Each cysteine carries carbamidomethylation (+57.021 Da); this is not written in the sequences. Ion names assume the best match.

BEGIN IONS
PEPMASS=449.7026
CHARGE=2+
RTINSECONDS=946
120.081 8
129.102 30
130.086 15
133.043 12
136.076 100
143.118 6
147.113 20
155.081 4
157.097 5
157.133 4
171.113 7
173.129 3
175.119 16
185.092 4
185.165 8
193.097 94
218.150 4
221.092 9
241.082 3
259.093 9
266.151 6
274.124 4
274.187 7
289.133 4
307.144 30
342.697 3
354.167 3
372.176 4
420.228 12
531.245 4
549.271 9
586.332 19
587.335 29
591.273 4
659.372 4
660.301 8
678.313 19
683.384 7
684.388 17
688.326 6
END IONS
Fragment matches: 147.11: y1 +K, 307.14: y2 +C, 420.23: y3 +L, 549.27: y4 +E, 678.31: y5 +E, 221.09: b2 +GY, 129.10: y1-H2O, 130.09: y1-NH3, 289.13: y2-H2O, 660.30: y5-H2O, 193.10: a2, 241.08: int EE-H2O, 259.09: int EE, 274.12: int LC, 354.17: int EEL-H2O, 372.18: int EEL, 133.04: Imm-C(cam), 136.08: Imm-Y
Best match: GYEELCK [99%]
PTMs: only the fixed ones
Molecular formula: C38H59N9O14S
Bonds covered: 5 of 6
Neutral mass: 897.391 Da
Order not shown by the fragments: G1-Y2

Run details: The proteins underwent trypsin digestion. Instrument: Q Exactive HF; fragmentation: HCD.